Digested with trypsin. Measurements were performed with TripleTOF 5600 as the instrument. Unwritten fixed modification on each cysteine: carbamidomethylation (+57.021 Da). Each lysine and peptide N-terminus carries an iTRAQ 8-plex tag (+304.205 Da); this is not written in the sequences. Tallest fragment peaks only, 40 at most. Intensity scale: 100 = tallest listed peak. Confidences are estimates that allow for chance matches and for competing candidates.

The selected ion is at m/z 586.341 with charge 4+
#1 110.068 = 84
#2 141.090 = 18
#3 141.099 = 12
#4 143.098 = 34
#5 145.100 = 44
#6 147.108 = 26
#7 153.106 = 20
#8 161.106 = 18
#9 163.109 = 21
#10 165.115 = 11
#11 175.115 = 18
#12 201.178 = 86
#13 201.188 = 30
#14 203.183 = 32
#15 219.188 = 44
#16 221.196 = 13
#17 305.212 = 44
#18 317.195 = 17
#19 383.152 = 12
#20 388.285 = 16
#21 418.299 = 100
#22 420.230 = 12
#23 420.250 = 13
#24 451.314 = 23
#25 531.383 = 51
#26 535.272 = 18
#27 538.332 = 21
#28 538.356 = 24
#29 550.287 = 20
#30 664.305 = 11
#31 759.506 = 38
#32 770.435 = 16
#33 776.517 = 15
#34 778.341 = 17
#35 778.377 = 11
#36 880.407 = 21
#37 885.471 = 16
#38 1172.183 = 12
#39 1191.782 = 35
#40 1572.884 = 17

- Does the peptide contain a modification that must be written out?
  Modifications to report: none.

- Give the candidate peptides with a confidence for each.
  IILDKHEDTMSK
Assignment confidence: 0.99
Other candidates: none

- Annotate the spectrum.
  - y1, 451.314
- y2, 538.356
- y4, 770.435
- y5, 885.471
- b1, 418.299
- b2, 531.383
- b4, 759.506
- b5, 1191.782
- whole tag, 305.212

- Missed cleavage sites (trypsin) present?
  1 missed, following K5.

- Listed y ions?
  y1, y2, y4 and y5.

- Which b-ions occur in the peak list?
  b1, b2, b4 and b5.

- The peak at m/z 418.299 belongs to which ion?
  The peak at m/z 418.299 comes from b1, that is, the first residue (I), charge 1+.